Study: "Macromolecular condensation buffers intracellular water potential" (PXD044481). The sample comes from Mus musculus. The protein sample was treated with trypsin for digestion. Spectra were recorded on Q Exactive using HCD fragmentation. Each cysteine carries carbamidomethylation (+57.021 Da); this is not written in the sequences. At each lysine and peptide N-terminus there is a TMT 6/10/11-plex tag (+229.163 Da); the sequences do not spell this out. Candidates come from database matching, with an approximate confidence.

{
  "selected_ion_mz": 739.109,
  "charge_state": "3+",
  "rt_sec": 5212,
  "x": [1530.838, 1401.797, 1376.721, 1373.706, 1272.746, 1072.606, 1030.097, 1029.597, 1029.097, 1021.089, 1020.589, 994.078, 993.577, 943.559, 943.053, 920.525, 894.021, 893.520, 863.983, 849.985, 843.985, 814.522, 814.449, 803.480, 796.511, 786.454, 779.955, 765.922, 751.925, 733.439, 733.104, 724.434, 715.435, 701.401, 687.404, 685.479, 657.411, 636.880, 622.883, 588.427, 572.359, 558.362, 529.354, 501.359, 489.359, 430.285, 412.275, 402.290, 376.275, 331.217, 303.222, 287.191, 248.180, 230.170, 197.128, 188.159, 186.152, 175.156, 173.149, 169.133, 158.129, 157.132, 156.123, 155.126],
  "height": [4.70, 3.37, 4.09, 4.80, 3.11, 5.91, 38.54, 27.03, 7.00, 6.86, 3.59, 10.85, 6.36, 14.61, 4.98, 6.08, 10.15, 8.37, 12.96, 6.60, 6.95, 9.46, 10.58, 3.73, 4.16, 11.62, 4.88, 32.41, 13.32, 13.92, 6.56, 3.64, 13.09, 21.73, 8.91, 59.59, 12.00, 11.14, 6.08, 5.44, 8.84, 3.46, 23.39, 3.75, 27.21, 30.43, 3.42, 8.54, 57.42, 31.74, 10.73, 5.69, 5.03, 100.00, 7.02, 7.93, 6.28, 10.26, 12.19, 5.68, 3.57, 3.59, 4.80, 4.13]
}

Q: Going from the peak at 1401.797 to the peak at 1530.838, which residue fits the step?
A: Observed 129.041, residue mass 129.043, matched to glutamate (E).

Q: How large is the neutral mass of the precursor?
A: 2214.305 Da, calculated as (m/z − 1.00728) × 3.

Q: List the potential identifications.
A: TVVQEKEEEPVIK
Confidence in the match: 99%

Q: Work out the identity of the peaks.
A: 169.133 int(PV-CO) | 197.128 int(PV) | 230.170 whole tag | 303.222 a1 | 331.217 b1 | 376.275 y1 | 402.290 a2 | 412.275 b2-H2O | 430.285 b2 | 489.359 y2 | 501.359 a3 | 529.354 b3 | 572.359 b6^2 | 588.427 y3 | 636.880 b7^2 | 657.411 b4 | 685.479 y4 | 701.401 b8^2 | 715.435 y8^2 | 733.104 parent-H2O^3 | 733.439 parent-NH3^3 | 765.922 b9^2 | 779.955 y9^2 | 786.454 b5 | 796.511 y5-H2O | 814.449 b10^2 | 814.522 y5 | 843.985 y10^2 | 863.983 b11^2 | 893.520 y11^2 | 894.021 y11^2+i | 920.525 b12^2 | 943.053 y12^2 | 943.559 y6 | 1072.606 y7 | 1272.746 b7 | 1401.797 b8 | 1530.838 b9

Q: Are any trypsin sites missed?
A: 1 altogether: after K6.

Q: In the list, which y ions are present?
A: y1, y2, y3, y4, y5, y6, y7, y8, y9, y10, y11 and y12.

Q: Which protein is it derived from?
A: Autophagy-related protein 2 homolog B (Atg2b, Q80XK6), residues 1498 to 1510.

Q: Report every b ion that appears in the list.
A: b1, b2, b3, b4, b5, b6, b7, b8, b9, b10, b11 and b12.